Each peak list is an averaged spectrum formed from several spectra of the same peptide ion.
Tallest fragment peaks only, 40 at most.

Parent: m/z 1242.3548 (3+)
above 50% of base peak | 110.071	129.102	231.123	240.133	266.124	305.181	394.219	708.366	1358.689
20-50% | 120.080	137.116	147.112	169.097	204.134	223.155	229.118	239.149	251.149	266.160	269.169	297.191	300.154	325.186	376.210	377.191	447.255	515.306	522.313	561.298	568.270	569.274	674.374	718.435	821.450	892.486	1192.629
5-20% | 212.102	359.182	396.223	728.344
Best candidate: KHQKPVPALNQPGGIVEKEAAIQVSNVAIFNAATGK (90%)
Modified residues: none
Chemical formula: C166H274N48O49
Matched intensity: 60%
Bonds covered: 13 of 35
From protein: Large ribosomal subunit protein uL24 (rplX, P60624)
Taxon: Escherichia coli
Marked peaks: 129.102 (y1-H2O), 110.071 (Imm-H), 394.219 (b3), 708.366 (y7), 305.181 (y3), 266.124 (int HQ), 718.435 (b6), 561.298 (y6), 522.313 (b4), 266.160 (b2), 892.486 (y9), 204.134 (y2), 447.255 (y5), 229.118 (int VE), 377.191 (b3-NH3), 325.186 (int PGGI), 120.080 (Imm-F), 169.097 (int PA), 1192.629 (y12), 821.450 (y8), 147.112 (y1), 212.102 (int PGG), 396.223 (int PALN)

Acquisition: The sample was prepared from Escherichia coli. Fragmentation | HCD.